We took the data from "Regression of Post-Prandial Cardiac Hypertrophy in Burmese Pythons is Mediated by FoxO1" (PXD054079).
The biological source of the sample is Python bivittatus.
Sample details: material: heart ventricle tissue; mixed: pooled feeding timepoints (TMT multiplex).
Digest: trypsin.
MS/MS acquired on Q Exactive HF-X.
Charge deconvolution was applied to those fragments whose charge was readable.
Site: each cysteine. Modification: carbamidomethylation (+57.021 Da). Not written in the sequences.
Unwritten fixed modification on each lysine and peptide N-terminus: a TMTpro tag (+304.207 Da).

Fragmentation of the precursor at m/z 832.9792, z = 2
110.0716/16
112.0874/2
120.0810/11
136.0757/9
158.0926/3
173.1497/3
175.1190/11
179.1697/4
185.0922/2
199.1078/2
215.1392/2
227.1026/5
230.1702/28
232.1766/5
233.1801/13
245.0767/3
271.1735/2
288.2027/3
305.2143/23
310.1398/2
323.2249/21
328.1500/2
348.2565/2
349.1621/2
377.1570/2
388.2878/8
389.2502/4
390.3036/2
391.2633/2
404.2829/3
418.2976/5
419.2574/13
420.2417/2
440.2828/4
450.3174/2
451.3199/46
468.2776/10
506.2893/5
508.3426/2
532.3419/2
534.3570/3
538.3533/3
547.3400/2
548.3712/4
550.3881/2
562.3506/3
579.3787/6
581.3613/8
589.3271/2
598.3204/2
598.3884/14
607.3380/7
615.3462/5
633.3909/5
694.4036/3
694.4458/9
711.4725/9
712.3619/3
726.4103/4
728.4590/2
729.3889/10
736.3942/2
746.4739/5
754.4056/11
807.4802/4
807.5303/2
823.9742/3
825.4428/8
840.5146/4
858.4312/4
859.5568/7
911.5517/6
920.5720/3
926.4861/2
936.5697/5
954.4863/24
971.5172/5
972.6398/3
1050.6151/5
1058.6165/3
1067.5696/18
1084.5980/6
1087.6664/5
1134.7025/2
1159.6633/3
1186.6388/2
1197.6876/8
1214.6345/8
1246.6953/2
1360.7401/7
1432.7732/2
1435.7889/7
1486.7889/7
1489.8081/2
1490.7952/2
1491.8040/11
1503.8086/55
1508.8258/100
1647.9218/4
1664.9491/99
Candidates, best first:
1. NSTFAELFK, probability 0.99
PTMs: only the fixed ones; Intensity explained: 42%; Bond coverage: 8 of 8; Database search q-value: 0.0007; Protein match: transketolase (TKTL1, A0A9F2QA18); Residues: 389-397; Taxon: Python bivittatus; Residues the ladder does not order: none
Fragment matches: 1664.95: precursor; 451.32: y1; 954.49: b6; 305.21: tag ion; 1067.57: b7; 598.39: y2; 419.26: b1; 120.08: immonium F; 754.41: b4; 711.47: y3; 694.45: y3-17; 825.44: b5; 581.36: y2-17; 1214.63: b8; 607.34: b3; 911.55: y5; 615.35: y8-17(2+); 506.29: b2; 840.51: y4; 726.41: a4; 823.97: precursor-18(2+); 1058.62: y6; 1159.66: y7; 926.49: a6; 1246.70: y8; 391.26: a1; 589.33: b3-18; 1186.64: a8; 736.39: b4-18